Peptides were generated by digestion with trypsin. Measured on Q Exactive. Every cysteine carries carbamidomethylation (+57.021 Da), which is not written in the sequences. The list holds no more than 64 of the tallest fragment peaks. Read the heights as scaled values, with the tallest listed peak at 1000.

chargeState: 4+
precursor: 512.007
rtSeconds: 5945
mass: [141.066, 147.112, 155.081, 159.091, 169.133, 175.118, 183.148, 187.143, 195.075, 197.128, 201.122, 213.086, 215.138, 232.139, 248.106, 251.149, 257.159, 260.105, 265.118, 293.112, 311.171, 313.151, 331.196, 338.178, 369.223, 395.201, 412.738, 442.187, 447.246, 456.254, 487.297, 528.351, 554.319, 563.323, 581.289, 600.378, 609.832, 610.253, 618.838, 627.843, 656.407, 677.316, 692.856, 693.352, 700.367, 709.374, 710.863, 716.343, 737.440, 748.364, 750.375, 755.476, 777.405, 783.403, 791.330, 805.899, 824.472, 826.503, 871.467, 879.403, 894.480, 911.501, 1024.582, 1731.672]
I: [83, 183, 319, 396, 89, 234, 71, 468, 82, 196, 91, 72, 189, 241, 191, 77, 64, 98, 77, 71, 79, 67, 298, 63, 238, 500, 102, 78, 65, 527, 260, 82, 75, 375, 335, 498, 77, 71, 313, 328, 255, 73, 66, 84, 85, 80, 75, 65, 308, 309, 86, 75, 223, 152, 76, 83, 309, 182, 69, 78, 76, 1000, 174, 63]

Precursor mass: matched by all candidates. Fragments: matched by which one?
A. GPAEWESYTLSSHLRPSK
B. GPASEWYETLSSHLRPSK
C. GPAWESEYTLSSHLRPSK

Option B.

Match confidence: almost certain
Marked peaks: y1 = 147.112, b2 = 155.081, imm. W = 159.091, internal-TL-CO = 187.143, internal-TL-H2O = 197.128, internal-LS = 201.122, internal-TL = 215.138, internal-HL = 251.149, internal-YE-CO = 265.118, internal-YE = 293.112, b4 = 313.151, y3 = 331.196, internal-SHL = 338.178, y6++ = 369.223, y7++ = 412.738, b5 = 442.187, y8-H2O++ = 447.246, y8++ = 456.254, y4 = 487.297, y10-H2O++ = 554.319, y10++ = 563.323, y5 = 600.378, b6-H2O = 610.253, y11-H2O++ = 618.838, y11++ = 627.843, y12-H2O++ = 700.367, y12++ = 709.374, y6 = 737.440, b7 = 791.330, y7 = 824.472, y8-NH3 = 894.480, y8 = 911.501, y9 = 1024.582